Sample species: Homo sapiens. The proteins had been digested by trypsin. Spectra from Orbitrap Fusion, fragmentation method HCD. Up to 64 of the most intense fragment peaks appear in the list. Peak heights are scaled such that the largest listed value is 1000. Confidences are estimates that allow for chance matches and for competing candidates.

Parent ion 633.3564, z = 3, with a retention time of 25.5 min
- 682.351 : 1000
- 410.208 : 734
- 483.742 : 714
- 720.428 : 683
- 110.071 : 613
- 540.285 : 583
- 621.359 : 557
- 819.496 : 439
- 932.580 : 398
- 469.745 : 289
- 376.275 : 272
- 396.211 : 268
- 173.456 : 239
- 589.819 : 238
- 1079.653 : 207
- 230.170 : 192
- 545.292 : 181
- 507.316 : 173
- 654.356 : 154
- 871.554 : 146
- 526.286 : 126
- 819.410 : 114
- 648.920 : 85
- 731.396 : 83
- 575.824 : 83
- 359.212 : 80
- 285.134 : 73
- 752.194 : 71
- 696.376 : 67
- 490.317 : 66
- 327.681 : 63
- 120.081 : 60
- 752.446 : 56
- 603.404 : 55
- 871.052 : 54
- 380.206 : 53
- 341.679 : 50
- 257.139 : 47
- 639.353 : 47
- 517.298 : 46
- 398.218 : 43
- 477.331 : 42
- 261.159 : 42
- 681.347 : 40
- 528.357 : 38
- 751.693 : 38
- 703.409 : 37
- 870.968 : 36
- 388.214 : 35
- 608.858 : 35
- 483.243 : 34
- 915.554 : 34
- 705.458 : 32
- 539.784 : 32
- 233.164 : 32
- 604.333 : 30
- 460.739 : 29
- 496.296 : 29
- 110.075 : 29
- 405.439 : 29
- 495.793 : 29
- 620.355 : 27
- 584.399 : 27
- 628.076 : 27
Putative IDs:
1) [+229.1629]-EWHHFLVVNMK[+229.1629] (prob. 99%)
Mods: a TMT 6/10/11-plex tag on the N-terminus and a TMT 6/10/11-plex tag on K11 | Chemical formula: C84[13C]8H138N20[15N]2O19S | Calculated monoisotopic mass: 1897.0438 Da | Error: +1.9 ppm | Bonds covered: 10 of 10 | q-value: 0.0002 | Measured neutral mass: 1897.047 Da | Residues the ladder does not order: none
Ions assigned: 376.275 = y1, 507.316 = y2, 621.359 = y3, 720.428 = y4, 819.496 = y5, 932.580 = y6, 1079.653 = y7, 608.858 = y8(2+), 359.212 = b1, 545.292 = b2, 682.351 = b3, 341.679 = b3(2+), 819.410 = b4, 410.208 = b4(2+), 483.742 = b5(2+), 540.285 = b6(2+), 589.819 = b7(2+), 639.353 = b8(2+), 696.376 = b9(2+), 604.333 = y3-NH3, 915.554 = y6-NH3, 517.298 = a2, 654.356 = a3, 233.164 = internal FL-CO, 257.139 = internal HF-CO, 261.159 = internal FL, 285.134 = internal HF, 398.218 = internal HFL, 110.071 = immonium H, 120.081 = immonium F, 230.170 = whole tag